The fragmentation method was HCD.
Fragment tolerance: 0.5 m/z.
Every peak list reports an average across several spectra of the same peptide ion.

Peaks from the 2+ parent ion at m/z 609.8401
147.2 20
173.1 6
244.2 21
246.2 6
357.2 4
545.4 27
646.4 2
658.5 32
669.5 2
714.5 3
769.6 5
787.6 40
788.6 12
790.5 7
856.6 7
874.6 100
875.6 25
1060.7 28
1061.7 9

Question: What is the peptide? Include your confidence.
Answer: SAWSELVVSLK (99%)

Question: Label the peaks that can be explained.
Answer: y1 at 147.2, y5 at 545.4, a6 at 646.4, y6 at 658.5, y7-H2O at 769.6, y7 at 787.6, y7 isotope at 788.6, y8-H2O at 856.6, y8 at 874.6, y8 isotope at 875.6, y9 at 1060.7, y9 isotope at 1061.7

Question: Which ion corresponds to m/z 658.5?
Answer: The peak at m/z 658.5 belongs to y6, i.e. the last 6 residues (LVVSLK), charge 1+.

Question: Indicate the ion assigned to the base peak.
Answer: The m/z 874.6 peak is y8, meaning the last 8 residues (SELVVSLK), charge 1+.